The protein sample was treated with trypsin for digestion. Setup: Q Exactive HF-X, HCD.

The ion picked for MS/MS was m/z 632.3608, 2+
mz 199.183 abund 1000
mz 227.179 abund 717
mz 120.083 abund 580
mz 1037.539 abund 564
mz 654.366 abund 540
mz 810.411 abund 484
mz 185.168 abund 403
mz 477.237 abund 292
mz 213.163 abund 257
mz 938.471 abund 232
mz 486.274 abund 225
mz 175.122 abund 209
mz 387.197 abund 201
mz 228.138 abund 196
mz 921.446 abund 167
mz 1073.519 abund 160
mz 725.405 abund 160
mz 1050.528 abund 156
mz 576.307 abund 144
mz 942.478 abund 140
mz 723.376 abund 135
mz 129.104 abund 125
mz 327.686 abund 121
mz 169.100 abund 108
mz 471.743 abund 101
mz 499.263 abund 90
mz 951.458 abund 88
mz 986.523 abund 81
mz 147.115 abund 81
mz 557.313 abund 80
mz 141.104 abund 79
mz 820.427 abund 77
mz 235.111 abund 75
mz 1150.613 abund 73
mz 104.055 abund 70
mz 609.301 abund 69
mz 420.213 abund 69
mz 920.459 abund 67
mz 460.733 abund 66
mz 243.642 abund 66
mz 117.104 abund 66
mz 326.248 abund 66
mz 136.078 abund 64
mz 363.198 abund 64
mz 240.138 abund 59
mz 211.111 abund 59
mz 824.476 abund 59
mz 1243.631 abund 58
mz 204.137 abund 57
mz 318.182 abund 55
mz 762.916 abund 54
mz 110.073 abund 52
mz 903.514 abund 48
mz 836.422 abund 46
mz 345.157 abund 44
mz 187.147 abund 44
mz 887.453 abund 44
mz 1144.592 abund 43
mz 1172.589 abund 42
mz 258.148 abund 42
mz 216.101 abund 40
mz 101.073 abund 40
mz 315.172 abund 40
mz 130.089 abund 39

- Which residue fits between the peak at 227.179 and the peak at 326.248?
  The peaks are 99.069 apart, matching valine (V) with residue mass 99.068.

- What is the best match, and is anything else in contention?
  * IIVQSFVGGTDK	firm, 99%

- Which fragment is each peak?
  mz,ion
101.073,Imm-Q
120.083,Imm-F
129.104,y1-H2O
130.089,y1-NH3
147.115,y1
185.168,internal IV-CO
199.183,a2
213.163,internal IV
216.101,internal QS
227.179,b2
228.138,internal VQ
235.111,internal SF
315.172,internal VQS
326.248,b3
420.213,y4
460.733,y9-H2O(2+)
477.237,y5
576.307,y6
723.376,y7
810.411,y8
920.459,y9-H2O
921.446,y9-NH3
938.471,y9
1037.539,y10
Probable co-eluting peptide: SGLDGIRNEMVAPAPVDR [z=3] - y1 175.122, b3 258.148, y4 486.274, y5 557.313, y6 654.366, y7 725.405, y8 824.476, b9 942.478, b10 1073.519, b11 1172.589, b12 1243.631